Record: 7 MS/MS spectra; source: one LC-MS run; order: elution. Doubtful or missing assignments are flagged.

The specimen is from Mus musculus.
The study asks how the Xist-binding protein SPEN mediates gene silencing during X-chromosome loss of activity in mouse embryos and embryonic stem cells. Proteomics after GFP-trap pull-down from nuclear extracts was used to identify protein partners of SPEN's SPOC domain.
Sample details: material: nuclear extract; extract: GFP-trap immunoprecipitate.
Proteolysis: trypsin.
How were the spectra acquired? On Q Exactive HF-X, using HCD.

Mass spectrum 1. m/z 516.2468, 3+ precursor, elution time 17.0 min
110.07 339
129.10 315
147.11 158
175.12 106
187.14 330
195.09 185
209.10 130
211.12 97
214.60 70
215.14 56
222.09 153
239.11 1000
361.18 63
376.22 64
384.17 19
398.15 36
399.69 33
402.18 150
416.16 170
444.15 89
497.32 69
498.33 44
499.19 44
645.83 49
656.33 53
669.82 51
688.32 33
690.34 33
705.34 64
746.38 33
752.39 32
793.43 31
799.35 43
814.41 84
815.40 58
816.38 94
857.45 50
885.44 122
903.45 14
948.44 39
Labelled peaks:
ion	m/z
y1+	175.12
y3+	361.18
y7+	746.38
y9+	948.44
y12++	669.82
y13++	705.34
b2+	209.10
y8-H2O+	815.40
y8-NH3+	816.38
immonium H	110.07
Match: HAFDKDSGEAKGER, fairly confident
Precursor error: +0.9 ppm; Measured neutral mass: 1545.719 Da

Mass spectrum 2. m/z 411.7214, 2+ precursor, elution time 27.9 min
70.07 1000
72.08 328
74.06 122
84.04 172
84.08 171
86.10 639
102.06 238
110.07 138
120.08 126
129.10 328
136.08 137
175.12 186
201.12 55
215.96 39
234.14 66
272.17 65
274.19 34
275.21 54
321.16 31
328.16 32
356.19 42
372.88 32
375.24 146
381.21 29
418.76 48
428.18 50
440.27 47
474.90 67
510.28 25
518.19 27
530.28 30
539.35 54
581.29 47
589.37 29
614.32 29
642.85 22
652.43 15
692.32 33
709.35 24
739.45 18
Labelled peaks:
ion	m/z
y2+	234.14
y3+	381.21
y5+	581.29
y6+	709.35
y1-H2O+	129.10
y6-NH3+	692.32
immonium E-H2O	84.04
immonium K-NH3	84.08
immonium L/I	86.10
immonium E	102.06
immonium F	120.08
Match: LQEAFSK, leaning
Measured neutral mass: 821.428 Da

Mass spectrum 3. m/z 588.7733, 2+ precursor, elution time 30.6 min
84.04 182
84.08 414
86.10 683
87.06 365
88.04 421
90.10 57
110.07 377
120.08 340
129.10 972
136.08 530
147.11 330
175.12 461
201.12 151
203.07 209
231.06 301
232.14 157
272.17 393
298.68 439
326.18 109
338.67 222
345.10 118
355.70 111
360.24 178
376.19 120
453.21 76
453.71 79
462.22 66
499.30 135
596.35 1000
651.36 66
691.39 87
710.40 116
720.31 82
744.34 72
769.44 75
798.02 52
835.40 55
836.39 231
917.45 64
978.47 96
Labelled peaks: nothing assigned
Match: none found
Measured neutral mass: 1175.532 Da

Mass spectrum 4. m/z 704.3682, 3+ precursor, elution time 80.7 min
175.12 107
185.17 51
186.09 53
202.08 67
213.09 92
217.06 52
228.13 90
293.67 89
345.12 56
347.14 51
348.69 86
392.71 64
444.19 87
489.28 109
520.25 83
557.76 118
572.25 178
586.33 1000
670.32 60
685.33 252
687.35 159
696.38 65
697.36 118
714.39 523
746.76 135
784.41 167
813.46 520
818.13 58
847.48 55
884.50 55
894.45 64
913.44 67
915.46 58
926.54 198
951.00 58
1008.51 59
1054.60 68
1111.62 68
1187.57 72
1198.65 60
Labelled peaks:
ion	m/z
y1+	175.12
y7+	915.46
y9+	1198.65
b7+	784.41
b7++	392.71
b8+	913.44
b9-H2O+	1008.51
Match: RVDALNDEIR[+14.0157]QLQQENR, doubtful
Measured neutral mass: 2110.083 Da

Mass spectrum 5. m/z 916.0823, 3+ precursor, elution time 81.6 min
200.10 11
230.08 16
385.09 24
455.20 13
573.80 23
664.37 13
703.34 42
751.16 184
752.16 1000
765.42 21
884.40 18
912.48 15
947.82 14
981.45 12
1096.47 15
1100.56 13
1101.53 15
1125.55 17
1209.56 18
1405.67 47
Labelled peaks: nothing assigned
Match: not identified
Measured neutral mass: 2745.225 Da

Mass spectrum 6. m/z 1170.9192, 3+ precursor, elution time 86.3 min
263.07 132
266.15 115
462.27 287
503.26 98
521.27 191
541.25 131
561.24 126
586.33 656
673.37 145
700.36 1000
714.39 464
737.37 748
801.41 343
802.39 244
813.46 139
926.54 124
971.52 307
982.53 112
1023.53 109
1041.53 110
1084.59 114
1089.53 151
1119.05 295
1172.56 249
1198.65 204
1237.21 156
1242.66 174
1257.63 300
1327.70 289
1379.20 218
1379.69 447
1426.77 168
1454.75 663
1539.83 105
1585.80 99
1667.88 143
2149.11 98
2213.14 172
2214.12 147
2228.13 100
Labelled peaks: nothing assigned
Match: no peptide assigned
Measured neutral mass: 3509.736 Da

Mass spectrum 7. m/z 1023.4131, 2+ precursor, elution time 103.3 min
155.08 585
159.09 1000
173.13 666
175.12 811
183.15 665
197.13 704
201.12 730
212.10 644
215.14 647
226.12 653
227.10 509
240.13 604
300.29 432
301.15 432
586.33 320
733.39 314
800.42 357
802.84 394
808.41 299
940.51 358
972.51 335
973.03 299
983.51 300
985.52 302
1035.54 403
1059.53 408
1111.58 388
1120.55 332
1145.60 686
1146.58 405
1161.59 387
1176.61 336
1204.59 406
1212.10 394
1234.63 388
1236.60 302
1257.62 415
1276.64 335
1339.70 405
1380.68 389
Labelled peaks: nothing assigned
Match: no confident match
Measured neutral mass: 2044.812 Da